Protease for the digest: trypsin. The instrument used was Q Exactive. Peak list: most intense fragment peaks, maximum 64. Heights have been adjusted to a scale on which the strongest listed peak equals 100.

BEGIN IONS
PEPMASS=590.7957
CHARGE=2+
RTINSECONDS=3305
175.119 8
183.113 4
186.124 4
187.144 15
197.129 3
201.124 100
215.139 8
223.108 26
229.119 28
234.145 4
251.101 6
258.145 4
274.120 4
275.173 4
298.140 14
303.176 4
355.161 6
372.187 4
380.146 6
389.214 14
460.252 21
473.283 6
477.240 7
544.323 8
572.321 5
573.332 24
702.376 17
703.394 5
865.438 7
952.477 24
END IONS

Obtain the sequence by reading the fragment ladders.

In neutral form, the 2+ precursor at m/z 590.7957 has a mass of 1179.577 Da.

From a start of water plus a proton (19.018), the y ions read from the C-terminal end:
y2 275.173: +256.155 = a gap (could be K + Q, in either order)
y3 389.214: +114.041 = N
y4 460.252: +71.038 = A
y5 573.332: +113.080 = L/I
y6 702.376: +129.044 = E
y7 865.438: +163.062 = Y
y8 952.477: +87.039 = S
Step from the last y ion to MH+: 228.11 = a gap (could be D + L/I, or E + V, or M + P, in either order)

Combined: [228.11]SYELAN[256.155]. These steps give only the mass of each gap. L is written for L/I.

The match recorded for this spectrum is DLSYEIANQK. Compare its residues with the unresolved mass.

228.11 = DL (calculated 228.111)
256.155 = QK (calculated 256.154)
The whole peptide comes to 1179.577 Da, against 1179.577 measured.

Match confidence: very strong, 99%
Peaks accounted for: 201.124 a2, 223.108 internal SY-CO, 229.119 b2, 251.101 internal SY, 258.145 y2-NH3, 275.173 y2, 298.140 b3-H2O, 372.187 y3-NH3, 380.146 internal SYE, 389.214 y3, 460.252 y4, 573.332 y5, 702.376 y6, 865.438 y7, 952.477 y8